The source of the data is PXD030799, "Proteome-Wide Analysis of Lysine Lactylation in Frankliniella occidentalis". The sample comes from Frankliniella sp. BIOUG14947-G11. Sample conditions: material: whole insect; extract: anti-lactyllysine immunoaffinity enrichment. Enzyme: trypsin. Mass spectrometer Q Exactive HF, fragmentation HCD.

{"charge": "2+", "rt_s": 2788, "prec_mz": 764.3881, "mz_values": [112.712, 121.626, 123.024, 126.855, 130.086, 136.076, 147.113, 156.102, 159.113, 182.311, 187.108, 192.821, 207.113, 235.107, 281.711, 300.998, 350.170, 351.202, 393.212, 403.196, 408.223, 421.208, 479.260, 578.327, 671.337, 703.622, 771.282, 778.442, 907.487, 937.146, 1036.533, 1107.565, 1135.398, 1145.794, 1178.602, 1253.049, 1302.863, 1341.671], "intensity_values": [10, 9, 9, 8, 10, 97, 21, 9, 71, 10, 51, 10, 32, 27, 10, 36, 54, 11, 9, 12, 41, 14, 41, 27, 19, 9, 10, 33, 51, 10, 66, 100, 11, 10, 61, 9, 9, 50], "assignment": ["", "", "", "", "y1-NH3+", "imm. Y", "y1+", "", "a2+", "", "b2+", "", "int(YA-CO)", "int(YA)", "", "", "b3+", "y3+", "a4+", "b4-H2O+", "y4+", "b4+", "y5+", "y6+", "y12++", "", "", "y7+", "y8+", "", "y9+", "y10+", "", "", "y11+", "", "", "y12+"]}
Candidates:
1. SVYAAEEK[Lactyl]VAGGFK | strong
Mods: lactylation on K8
Chemical formula: C69H106N16O23
Calculated monoisotopic mass: 1526.7617 Da
Mass error: -0.0 ppm
Bond coverage: 11 of 13
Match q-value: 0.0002
Residues the ladder does not order: S1-V2, G12-F13